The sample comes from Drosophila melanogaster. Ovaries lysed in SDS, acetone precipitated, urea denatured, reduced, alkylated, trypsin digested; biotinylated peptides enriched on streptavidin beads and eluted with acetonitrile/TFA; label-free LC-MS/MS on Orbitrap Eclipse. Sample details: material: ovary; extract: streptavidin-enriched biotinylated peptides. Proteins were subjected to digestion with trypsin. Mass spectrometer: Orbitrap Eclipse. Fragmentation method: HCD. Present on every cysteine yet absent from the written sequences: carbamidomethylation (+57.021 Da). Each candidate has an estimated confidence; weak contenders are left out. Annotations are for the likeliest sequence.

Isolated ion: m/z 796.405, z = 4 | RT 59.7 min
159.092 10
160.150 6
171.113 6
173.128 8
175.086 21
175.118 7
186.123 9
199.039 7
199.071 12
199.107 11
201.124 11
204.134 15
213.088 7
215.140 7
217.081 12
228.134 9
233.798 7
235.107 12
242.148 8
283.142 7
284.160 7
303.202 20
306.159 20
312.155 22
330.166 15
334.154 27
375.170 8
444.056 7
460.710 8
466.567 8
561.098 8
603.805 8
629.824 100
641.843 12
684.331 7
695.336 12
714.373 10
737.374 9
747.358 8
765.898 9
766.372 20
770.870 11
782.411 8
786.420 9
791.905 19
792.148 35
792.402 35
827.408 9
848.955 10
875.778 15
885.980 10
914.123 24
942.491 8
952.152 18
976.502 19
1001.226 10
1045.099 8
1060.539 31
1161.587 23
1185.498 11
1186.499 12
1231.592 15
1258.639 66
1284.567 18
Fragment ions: y2-18 at 186.123, b2-18 at 199.071, y2 at 204.134, b2 at 217.081, internal-VAG at 228.134, internal-IAG at 242.148, y3 at 303.202, b3-18 at 312.155, b3 at 330.166, y7 at 695.336, y8 at 766.372, y15(2+) at 770.870, prec-18(4+) at 791.905, prec-17(4+) at 792.148, prec-17(4+) 13C at 792.402, y16(2+) at 827.408, b16-17(2+) at 848.955, y25(3+) at 875.778, b17(2+) at 885.980, y26(3+) at 914.123, y11 at 1185.498, y11 13C at 1186.499, y12 at 1284.567
Call: ESLIDGIKRATDVMIAGKVCCVAGYGDVGK
ID confidence: fairly high, 90%
PTMs: only the fixed ones; Elemental formula: C135H228N38O44S3; Theoretical neutral mass: 3181.5934 Da; Explained intensity: 38%; From protein: Adenosylhomocysteinase (Ahcy, Q27580); Protein positions: 197-226; Species: Drosophila melanogaster; Precursor neutral mass: 3181.591 Da